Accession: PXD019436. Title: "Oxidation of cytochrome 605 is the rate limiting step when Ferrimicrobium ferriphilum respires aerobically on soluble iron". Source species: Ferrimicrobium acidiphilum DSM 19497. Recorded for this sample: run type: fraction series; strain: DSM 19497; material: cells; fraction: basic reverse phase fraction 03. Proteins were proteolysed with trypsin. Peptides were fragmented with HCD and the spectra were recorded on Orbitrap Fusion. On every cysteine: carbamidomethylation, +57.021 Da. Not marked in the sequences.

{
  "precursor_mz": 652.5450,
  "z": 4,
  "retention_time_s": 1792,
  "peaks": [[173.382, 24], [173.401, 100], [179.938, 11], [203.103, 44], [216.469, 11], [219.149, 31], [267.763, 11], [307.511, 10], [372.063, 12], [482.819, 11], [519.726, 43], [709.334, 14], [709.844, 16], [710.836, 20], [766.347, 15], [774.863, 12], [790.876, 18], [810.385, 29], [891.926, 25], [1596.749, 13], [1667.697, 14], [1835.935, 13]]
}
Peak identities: [(203.103, "y2"), (710.836, "y13²⁺"), (774.863, "y14²⁺"), (810.385, "y15²⁺"), (891.926, "y16²⁺"), (766.347, "y14-NH3²⁺"), (219.149, "a2")]
Best match: FVTEM[Oxidation]NSYAQSLGLHHTHYGDPS
P(correct): 60%
Alternative assignments: something else (40%)